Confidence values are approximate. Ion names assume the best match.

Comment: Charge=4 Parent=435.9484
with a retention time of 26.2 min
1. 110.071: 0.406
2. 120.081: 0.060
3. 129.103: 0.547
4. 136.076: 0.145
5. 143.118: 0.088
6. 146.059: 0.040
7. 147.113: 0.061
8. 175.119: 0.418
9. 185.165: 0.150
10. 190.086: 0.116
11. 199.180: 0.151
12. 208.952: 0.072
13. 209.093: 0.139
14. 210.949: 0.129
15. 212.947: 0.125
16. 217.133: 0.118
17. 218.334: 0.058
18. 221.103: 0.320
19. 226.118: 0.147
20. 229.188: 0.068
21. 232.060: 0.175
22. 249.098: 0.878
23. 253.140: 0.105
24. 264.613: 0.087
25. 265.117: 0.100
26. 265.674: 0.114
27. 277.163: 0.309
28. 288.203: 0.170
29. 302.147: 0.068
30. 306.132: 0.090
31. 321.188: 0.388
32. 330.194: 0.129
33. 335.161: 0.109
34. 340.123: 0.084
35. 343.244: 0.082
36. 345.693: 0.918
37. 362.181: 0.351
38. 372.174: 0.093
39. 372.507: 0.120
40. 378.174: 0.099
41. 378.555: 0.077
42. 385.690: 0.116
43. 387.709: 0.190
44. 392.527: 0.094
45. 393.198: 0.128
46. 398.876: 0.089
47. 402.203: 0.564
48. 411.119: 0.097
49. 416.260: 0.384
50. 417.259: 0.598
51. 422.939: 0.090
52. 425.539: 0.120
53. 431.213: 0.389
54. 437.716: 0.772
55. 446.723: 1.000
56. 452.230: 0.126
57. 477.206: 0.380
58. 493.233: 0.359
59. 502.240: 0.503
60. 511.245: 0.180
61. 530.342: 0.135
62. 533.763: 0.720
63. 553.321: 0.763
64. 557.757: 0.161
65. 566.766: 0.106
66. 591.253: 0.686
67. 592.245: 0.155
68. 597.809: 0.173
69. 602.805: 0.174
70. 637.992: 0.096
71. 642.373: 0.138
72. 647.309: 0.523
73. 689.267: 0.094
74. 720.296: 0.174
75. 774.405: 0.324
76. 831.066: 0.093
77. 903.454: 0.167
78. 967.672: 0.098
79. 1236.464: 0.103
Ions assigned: 175.119 [y1 +R], 288.203 [y2 +L], 416.260 [y3 +Q], 553.321 [y4 +H], 277.163 [y4^2+], 345.693 [y5^2+ +H], 446.723 [y7^2+ +SD], 511.245 [y8^2+ +E], 249.098 [b2 +[Gln->pyro-Glu]-QH], 362.181 [b3 +L], 477.206 [b4 +D], 591.253 [b5 +N], 720.296 [b6 +E], 437.716 [y7-H2O^2+], 502.240 [y8-H2O^2+], 566.766 [y9-H2O^2+], 221.103 [a2], 340.123 [SDH internal], 110.071 [imm H]
Candidate: [Gln->pyro-Glu]-QHLDNEESDHHQLR
Probability: 0.99
Other candidates: none found
Mods: cyclisation to pyroglutamate on the N-terminus
Molecular formula: C71H105N25O27
Calculated mass: 1739.7612 Da
Precursor mass error: +1.9 ppm
Share of listed intensity explained: 46%
Bond coverage: 11 of 13
Source protein: Asialoglycoprotein receptor 1 (ASGR1, P07306)
Taxon: Homo sapiens
Residues whose order the peaks leave open: Q1-H2, S8-D9

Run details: Sample source (organism): Homo sapiens. Fragmentation used: HCD.